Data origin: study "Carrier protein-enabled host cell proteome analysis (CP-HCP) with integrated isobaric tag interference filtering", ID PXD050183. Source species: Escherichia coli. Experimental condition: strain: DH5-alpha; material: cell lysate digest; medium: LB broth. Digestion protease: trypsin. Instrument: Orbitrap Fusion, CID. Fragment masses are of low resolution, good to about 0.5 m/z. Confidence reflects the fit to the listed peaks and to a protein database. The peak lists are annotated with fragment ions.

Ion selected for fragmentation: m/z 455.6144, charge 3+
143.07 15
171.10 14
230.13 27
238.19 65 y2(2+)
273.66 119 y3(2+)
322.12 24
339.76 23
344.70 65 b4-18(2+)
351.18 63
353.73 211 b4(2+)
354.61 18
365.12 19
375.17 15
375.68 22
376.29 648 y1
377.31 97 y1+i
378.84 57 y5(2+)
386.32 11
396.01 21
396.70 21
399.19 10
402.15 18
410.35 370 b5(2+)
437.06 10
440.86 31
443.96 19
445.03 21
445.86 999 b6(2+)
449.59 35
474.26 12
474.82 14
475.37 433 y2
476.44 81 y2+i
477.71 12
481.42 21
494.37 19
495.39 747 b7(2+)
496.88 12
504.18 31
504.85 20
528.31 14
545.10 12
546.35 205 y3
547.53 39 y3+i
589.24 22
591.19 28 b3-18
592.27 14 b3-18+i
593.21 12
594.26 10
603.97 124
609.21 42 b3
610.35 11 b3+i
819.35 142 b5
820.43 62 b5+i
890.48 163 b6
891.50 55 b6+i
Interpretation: [TMT6plex]-EYSPLAVK[TMT6plex], probability 99%
Elemental formula: C58[13C]8H107N11[15N]2O17; Intensity explained: 86%; Cleavages seen: 5 of 7; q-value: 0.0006; Source protein: Aspartate ammonia-lyase (aspA, Q8XDS0); Location: 244-251; Protein's organism: Escherichia coli; Order taken from the database: E1-S3